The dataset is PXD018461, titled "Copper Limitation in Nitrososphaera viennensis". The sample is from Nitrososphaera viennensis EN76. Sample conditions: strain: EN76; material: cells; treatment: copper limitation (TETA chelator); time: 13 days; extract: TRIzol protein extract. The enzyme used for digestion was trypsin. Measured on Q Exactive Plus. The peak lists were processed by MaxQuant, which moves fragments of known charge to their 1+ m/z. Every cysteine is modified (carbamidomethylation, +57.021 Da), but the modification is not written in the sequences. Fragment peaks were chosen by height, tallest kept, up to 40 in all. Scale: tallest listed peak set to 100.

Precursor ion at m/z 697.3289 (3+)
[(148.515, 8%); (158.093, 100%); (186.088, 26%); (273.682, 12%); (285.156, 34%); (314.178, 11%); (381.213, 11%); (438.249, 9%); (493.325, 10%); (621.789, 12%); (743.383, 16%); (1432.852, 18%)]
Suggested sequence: NAVGYLTESM(+15.99)HGAGSPQAQR (60%); else something unlisted (40%)
Neutral mass: 2088.965 Da
Assigned peaks: y7 = 743.38; y12++ = 621.79; b2 = 186.09; b3 = 285.16; a2 = 158.09